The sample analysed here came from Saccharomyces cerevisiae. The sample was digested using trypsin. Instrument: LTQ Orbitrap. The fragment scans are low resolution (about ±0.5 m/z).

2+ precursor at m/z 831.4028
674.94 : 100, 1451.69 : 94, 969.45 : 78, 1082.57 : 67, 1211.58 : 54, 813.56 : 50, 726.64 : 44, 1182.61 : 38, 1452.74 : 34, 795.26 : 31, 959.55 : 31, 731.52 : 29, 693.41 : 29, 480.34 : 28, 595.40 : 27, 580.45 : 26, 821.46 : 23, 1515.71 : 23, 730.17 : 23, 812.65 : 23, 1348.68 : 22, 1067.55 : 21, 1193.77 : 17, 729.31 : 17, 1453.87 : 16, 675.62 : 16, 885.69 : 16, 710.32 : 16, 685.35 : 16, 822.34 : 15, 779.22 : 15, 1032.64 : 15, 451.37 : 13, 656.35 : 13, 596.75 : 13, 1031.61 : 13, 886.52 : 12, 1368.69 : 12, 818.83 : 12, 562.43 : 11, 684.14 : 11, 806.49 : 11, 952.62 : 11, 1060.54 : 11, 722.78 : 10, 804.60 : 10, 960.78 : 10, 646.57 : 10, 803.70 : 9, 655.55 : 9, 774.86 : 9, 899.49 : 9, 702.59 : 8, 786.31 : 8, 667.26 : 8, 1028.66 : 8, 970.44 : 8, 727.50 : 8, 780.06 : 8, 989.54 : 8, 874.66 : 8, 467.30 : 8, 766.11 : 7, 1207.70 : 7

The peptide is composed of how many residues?
It contains 13 residues.

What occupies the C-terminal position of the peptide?
K (lysine).

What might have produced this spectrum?
ISIHEIMQDDWFK
How sure: very strong

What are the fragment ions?
480.34 is y3 | 595.40 is y4 | 710.32 is y5 | 969.45 is y7 | 1082.57 is y8 | 1211.58 is y9 | 1348.68 is y10 | 674.94 is y10^2 | 731.52 is y11^2 | 774.86 is y12^2 | 451.37 is b4 | 580.45 is b5 | 693.41 is b6 | 952.62 is b8 | 1067.55 is b9 | 1182.61 is b10 | 1368.69 is b11 | 1515.71 is b12 | 766.11 is y12-H2O^2 | 562.43 is b5-H2O | 806.49 is b7-H2O | 970.44 is y7 isotope